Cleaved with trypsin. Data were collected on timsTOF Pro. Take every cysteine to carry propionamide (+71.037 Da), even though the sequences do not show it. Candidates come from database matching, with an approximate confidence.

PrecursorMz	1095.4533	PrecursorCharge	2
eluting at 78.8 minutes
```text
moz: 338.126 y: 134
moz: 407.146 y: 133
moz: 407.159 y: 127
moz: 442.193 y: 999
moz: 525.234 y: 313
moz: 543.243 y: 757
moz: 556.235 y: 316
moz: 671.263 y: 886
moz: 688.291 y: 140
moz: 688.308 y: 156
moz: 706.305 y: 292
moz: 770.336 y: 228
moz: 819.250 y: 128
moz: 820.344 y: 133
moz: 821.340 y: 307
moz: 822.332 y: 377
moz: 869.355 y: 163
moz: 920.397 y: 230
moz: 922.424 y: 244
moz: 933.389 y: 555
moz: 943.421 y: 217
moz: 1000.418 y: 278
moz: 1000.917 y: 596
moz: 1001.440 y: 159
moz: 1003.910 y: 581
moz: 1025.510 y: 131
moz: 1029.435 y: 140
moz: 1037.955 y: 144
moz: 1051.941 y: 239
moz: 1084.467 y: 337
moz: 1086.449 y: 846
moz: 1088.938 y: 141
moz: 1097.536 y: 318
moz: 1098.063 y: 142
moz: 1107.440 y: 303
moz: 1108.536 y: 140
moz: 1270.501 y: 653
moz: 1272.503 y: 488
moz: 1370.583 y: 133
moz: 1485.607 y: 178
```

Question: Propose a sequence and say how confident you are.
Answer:
1. SPQETYDVYCYVDHLDGD - confident

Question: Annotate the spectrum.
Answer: 442.193 (b4), 525.234 (b5-H2O), 543.243 (b5), 556.235 (y5), 671.263 (y6), 688.291 (b6-H2O), 706.305 (b6), 770.336 (y7), 821.340 (b7), 920.397 (b8), 933.389 (y8), 1000.418 (b16++), 1000.917 (b16++ M+1), 1051.941 (y17++), 1086.449 (p-H2O++), 1107.440 (y9), 1270.501 (y10)

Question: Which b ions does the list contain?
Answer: b4, b5, b6, b7, b8 and b16.